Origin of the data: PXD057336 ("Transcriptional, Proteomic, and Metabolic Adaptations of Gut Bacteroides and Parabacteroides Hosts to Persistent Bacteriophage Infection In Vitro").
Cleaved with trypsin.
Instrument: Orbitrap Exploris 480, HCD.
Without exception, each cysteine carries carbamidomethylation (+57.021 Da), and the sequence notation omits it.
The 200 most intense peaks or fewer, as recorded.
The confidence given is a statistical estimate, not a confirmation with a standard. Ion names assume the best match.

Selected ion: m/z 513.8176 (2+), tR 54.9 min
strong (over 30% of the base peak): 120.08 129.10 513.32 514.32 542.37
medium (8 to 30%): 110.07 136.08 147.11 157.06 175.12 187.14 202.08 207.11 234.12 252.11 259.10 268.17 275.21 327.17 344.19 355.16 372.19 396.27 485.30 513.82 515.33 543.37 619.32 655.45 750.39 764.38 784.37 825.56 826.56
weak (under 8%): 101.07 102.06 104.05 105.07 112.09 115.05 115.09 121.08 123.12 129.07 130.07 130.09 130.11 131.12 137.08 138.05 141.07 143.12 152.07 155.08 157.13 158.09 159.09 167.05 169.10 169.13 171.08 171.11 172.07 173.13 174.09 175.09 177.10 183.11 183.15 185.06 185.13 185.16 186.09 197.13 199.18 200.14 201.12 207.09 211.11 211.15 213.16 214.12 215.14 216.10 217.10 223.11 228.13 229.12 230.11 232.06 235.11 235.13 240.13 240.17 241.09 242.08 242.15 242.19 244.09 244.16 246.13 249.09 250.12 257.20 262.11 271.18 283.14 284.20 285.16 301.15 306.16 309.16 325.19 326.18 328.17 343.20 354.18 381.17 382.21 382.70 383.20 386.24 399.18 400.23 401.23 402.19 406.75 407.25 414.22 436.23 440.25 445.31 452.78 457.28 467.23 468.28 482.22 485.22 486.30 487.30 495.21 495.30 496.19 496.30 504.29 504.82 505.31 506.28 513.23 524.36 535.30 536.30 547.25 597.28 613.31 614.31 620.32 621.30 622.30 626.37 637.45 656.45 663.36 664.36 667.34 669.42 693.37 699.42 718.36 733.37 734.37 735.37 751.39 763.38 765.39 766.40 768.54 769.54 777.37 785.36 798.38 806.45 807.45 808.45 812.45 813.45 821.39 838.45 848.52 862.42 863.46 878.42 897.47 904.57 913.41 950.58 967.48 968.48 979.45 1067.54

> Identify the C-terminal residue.
K, that is, lysine.

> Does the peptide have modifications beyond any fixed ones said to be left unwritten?
None to report.

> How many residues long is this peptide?
10 residues in total.

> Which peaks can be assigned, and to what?
542.37: y5
129.10: y1-H2O
655.45: y6
825.56: y8
259.10: b3
202.08: b2
543.37: y5 M+1
147.11: y1
513.82: precursor++
355.16: b4-NH3
372.19: b4
268.17: IPG internal
826.56: y8 M+1
344.19: a4
275.21: y2
130.09: y1-NH3
656.45: y6 M+1
185.06: b2-NH3
505.31: precursor-NH3++
768.54: y7
174.09: a2
354.18: b4-H2O
285.16: NGL internal
445.31: y4
241.09: b3-H2O
130.11: y1-H2O M+1
769.54: y7 M+1
242.08: b3-NH3
284.20: GLI internal
257.20: y2-H2O

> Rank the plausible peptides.
SNGLIPGIKK (secure)

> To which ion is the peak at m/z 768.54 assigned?
At m/z 768.54: y7, corresponding to the last 7 residues (LIPGIKK), charge 1+.

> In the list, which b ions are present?
b2, b3 and b4.

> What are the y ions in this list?
y1, y2, y4, y5, y6, y7 and y8.